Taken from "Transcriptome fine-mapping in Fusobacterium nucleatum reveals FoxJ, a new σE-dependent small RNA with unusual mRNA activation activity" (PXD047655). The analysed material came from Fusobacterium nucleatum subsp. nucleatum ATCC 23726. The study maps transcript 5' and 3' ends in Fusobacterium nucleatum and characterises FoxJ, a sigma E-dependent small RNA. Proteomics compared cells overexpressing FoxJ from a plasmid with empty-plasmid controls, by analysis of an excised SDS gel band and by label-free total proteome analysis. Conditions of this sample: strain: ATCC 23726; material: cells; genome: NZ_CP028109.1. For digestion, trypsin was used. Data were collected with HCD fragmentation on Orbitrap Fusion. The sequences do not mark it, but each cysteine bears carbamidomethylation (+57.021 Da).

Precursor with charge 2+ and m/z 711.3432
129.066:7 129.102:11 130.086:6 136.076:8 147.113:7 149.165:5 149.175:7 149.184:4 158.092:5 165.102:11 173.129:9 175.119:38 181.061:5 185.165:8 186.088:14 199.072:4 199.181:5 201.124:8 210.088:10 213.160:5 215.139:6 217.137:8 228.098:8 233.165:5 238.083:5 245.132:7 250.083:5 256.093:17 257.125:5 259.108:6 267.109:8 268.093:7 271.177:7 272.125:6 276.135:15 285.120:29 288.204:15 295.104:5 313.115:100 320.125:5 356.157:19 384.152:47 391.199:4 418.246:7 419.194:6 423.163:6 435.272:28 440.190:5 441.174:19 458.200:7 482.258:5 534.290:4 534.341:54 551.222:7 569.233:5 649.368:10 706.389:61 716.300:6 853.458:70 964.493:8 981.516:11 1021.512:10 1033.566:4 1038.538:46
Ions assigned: 175.119 y1 +R | 288.204 y2 +I | 435.272 y3 +F | 534.341 y4 +V | 649.368 y5 +D | 706.389 y6 +G | 853.458 y7 +F | 981.516 y8 +Q | 1038.538 y9 +G | 199.072 b2 +[-17.0265]-QS | 256.093 b3 +G | 313.115 b4 +G | 384.152 b5 +A | 441.174 b6 +G | 569.233 b7 +Q | 716.300 b8 +F | 158.092 y1-NH3 | 271.177 y2-NH3 | 418.246 y3-NH3 | 964.493 y8-NH3 | 482.258 y8-H2O^2 | 1021.512 y9-NH3 | 181.061 b2-H2O | 238.083 b3-H2O | 295.104 b4-H2O | 423.163 b6-H2O | 551.222 b7-H2O | 228.098 a3 | 285.120 a4 | 356.157 a5 | 129.066 GA internal | 186.088 GQ internal | 257.125 AGQ internal | 272.125 GDV internal | 276.135 QF internal | 320.125 FGD internal | 419.194 FGDV internal
Best match: [-17.0265]-QSGGAGQFGDVFIR (confidence 99%)
Modifications: cyclisation to pyroglutamate on the N-terminus
Chemical formula: C63H92N18O20
Explained intensity: 80%
Taxon: Fusobacterium nucleatum
Neutral mass: 1420.672 Da